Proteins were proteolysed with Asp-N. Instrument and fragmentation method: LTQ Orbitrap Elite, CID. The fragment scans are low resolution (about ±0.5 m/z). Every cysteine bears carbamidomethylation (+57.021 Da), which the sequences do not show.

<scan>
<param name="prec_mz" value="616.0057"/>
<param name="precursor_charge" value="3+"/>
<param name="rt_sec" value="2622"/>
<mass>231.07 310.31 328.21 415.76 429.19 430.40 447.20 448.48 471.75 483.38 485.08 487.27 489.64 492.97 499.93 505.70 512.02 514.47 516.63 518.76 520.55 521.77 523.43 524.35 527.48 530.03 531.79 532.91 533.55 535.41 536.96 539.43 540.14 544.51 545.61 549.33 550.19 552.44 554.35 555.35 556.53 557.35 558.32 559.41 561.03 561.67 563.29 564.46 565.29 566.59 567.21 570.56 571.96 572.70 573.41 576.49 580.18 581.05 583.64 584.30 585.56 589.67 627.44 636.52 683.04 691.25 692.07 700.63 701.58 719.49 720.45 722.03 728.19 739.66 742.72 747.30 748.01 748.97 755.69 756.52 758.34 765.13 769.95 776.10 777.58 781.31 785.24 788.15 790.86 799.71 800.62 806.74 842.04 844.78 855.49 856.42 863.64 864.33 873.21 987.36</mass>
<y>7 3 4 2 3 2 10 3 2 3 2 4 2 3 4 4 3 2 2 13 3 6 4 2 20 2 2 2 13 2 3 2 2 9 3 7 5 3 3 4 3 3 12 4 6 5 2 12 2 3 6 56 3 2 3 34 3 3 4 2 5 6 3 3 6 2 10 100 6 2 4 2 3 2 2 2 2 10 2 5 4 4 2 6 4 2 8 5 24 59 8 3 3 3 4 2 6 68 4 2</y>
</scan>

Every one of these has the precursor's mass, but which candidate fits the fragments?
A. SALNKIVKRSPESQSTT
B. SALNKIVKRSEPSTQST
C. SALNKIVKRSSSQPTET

Answer: C, SALNKIVKRSSSQPTET.

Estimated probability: 99%
Identified fragments:
447.20 → y4
533.55 → b15+++
558.32 → y5-NH3
559.41 → y5-NH3 isotope
576.49 → b16+++
700.63 → b13++
748.97 → b14++
790.86 → b15-H2O++ or b15-NH3++
799.71 → b15++
864.33 → b16++